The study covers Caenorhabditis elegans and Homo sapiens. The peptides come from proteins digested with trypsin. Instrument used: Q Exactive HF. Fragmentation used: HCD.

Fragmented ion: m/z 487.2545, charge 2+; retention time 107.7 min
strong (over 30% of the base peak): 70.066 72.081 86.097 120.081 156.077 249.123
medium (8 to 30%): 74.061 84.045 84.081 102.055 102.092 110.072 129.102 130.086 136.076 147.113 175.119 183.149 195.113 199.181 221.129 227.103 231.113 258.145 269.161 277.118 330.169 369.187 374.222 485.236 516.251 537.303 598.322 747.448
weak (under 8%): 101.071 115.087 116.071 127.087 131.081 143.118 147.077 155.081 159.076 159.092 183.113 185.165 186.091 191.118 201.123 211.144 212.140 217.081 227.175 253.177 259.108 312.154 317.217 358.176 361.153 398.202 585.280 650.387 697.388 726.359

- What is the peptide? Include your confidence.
  1. EFVLSELH: 99%

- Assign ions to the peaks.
  72.081 imm(V), 84.045 imm(E-H2O), 86.097 imm(L/I), 102.055 a1, 110.072 imm(H), 120.081 imm(F), 156.077 y1, 183.113 internal-LS-H2O, 201.123 internal-LS, 217.081 internal-SE, 249.123 a2, 259.108 b2-H2O, 269.161 y2, 277.118 b2, 312.154 internal-LSE-H2O, 330.169 internal-LSE, 358.176 b3-H2O, 398.202 y3, 485.236 y4, 598.322 y5, 697.388 y6

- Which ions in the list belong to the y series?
  y1, y2, y3, y4, y5 and y6.

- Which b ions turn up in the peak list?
  b2.

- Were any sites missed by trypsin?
  No.